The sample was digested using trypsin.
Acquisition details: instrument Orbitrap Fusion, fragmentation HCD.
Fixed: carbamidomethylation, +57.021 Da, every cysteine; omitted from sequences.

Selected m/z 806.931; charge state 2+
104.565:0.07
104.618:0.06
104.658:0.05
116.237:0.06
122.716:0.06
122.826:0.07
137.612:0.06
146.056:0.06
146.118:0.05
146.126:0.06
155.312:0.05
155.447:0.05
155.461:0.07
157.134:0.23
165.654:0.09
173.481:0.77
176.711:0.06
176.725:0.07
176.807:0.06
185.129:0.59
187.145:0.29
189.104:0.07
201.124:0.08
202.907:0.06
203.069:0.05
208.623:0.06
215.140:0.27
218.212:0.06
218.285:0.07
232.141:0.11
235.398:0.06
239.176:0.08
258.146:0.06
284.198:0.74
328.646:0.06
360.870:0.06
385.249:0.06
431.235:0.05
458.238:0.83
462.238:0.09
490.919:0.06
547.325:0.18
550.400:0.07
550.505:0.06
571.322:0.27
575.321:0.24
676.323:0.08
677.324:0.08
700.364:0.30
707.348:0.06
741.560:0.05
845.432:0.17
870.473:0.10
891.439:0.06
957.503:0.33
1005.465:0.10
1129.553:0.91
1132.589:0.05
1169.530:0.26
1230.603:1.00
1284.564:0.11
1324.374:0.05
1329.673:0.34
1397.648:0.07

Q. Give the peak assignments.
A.
157.134 a2
185.129 b2
201.124 int(VT)
203.069 int(DS)
232.141 y2
258.146 int(VTG)
284.198 b3
458.238 y4
571.322 y5
700.364 y6
870.473 y8
957.503 y9
1129.553 y11
1230.603 y12
1329.673 y13

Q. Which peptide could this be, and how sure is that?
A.
1. ALVVTGDSGIELPEGR (0.99)